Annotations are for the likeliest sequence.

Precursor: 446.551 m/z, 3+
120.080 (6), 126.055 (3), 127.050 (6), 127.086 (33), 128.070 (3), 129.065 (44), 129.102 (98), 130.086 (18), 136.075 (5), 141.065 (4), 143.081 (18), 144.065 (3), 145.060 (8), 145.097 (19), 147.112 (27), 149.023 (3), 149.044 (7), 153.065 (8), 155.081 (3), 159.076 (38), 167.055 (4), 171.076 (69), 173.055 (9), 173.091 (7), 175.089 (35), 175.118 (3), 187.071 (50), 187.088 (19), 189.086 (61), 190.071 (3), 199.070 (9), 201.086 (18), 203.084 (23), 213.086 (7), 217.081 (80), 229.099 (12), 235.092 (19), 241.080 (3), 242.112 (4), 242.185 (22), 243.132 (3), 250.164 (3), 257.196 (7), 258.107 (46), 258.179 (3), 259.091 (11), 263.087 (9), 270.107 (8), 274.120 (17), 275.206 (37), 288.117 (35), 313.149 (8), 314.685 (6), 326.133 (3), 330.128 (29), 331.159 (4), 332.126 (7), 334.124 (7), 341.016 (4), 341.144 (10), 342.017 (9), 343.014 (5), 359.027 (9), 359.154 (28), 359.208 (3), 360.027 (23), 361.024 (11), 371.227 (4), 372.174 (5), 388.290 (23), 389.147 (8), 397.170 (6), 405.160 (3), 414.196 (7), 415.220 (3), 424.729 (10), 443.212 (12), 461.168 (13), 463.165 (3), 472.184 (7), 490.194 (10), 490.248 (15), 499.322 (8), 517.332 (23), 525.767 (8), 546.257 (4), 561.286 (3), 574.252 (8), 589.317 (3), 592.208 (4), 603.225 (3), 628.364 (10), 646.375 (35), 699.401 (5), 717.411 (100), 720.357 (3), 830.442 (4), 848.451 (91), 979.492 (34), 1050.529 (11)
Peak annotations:
y1+	147.112
y2+	275.206
y3+	388.290
y4+	517.332
y5+	646.375
y6+	717.411
y6++	359.208
y7+	848.451
y7++	424.729
y8+	979.492
y8++	490.248
y9+	1050.529
y9++	525.767
y10++	561.286
b2+	217.081
b3+	288.117
b4+	359.154
b5+	490.194
y1-H2O+	129.102
y1-NH3+	130.086
y2-H2O+	257.196
y2-NH3+	258.179
y4-H2O+	499.322
y4-H2O++	250.164
y5-H2O+	628.364
y5-H2O++	314.685
y6-H2O+	699.401
y7-H2O+	830.442
b2-H2O+	199.070
b3-H2O+	270.107
b4-H2O+	341.144
b5-H2O+	472.184
b6-H2O+	603.225
a2+	189.086
a4+	331.159
AA internal	143.081
DA-CO internal	159.076
AE-CO internal	173.091
AM-CO internal	175.089
DA internal	187.071
AE internal	201.086
AM internal	203.084
MM-CO internal	235.092
EE-H2O internal	241.080
LK internal	242.185
EL internal	243.132
DAA internal	258.107
EE internal	259.091
MM internal	263.087
AAM internal	274.120
AEE internal	330.128
MAE internal	332.126
AMM internal	334.124
ELK internal	371.227
EEL internal	372.174
DAAM internal	389.147
AAMM internal	405.160
AEEL internal	443.212
MAEE internal	461.168
MMAE internal	463.165
Best hit: TDAAMMAEELKK
Assignment confidence: 0.99
Could also be: none
PTMs: none
Formula: C55H96N14O20S2
Calculated monoisotopic mass: 1336.6367 Da
Intensity explained: 76%
Cleavages seen: 10 of 11
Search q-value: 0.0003
Precursor neutral mass: 1336.631 Da
Residues whose order the peaks leave open: T1-D2

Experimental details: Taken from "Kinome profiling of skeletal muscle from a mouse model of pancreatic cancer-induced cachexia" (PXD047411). The analysed material came from Mus musculus. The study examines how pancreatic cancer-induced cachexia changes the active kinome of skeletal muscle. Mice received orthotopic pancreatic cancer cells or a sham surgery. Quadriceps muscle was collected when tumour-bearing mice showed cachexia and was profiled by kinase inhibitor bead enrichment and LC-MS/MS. Sample conditions: strain: C57BL/6J; material: quadriceps muscle; extract: multiplexed kinase inhibitor bead enrichment. Protease: trypsin. The mass spectrometer used was Q Exactive HF, with HCD as the fragmentation method.